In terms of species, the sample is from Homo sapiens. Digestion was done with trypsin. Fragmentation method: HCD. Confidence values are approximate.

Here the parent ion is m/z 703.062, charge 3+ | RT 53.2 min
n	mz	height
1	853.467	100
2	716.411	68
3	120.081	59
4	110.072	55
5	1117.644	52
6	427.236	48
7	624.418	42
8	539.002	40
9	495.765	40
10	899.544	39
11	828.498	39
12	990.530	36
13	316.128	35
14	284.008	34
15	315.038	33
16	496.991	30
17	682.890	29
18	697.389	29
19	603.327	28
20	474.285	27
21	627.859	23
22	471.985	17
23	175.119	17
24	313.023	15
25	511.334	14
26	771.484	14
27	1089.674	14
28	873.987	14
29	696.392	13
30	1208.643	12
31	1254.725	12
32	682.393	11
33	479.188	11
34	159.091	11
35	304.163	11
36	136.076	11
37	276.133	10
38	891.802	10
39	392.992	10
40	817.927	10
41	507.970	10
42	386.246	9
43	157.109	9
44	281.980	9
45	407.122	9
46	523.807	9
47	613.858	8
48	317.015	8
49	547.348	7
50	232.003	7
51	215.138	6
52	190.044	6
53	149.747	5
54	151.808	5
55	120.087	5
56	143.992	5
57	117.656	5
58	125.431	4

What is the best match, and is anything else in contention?
RQLLLFQFAHHLELWR (0.99)

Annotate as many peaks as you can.
y1: 175.119
y3: 474.285
y4: 603.327
y5: 716.411
y6: 853.467
y6(2+): 427.236
y7: 990.530
y7(2+): 495.765
y9: 1208.643
b4: 511.334
b5: 624.418
b6: 771.484
b6(2+): 386.246
b7: 899.544
b8(2+): 523.807
b9: 1117.644
b10: 1254.725
b10(2+): 627.859
b11(2+): 696.392
b14(2+): 873.987
y1-H2O: 157.109
precursor-NH3(3+): 697.389
internal FQ: 276.133
H immonium: 110.072
F immonium: 120.081
W immonium: 159.091